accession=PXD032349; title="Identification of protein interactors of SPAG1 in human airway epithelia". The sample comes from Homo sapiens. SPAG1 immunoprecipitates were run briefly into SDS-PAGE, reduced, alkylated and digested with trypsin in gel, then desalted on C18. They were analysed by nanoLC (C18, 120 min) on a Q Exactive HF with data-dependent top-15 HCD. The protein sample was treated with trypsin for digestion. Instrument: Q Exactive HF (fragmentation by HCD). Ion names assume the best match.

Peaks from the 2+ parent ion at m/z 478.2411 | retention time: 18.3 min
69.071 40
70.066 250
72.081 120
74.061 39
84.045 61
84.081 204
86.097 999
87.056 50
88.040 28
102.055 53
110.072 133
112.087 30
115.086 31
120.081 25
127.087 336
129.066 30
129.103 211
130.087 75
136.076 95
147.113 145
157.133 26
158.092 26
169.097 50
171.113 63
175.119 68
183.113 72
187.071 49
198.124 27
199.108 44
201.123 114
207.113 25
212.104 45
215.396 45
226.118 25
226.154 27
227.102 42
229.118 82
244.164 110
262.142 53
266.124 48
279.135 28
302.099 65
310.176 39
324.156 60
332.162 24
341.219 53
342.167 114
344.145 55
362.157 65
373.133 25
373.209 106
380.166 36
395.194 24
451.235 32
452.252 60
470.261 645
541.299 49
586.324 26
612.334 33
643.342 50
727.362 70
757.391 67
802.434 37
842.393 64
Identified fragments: 147.113 y1 | 373.209 y3 | 470.261 y4 | 541.299 y5 | 612.334 y6 | 727.362 y7 | 842.393 y8 | 229.118 b2 | 344.145 b3 | 129.103 y1-H2O | 130.087 y1-NH3 | 452.252 y4-H2O | 201.123 a2 | 169.097 int. AP | 187.071 int. DA | 199.108 int. PE-CO | 227.102 int. PE | 302.099 int. DDA | 324.156 int. PPE | 373.133 int. DDAA | 395.194 int. APPE | 70.066 imm(P) | 84.045 imm(E-H2O) | 84.081 imm(K-NH3) | 86.097 imm(L/I) | 88.040 imm(D) | 102.055 imm(E)
Possible sequences:
  IDDAAPPEK (prob. 0.99)
Modified residues: none | Molecular formula: C41H66N10O16 | Monoisotopic mass: 954.4658 Da | Mass error: +1.9 ppm | Backbone bonds with an ion: 7 of 8 | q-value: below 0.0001 | Protein match: All-trans-retinol dehydrogenase [NAD(+)] ADH7 (ADH7, P40394) | Location: 172-180 | Organism: Homo sapiens | Order not shown by the fragments: P7-E8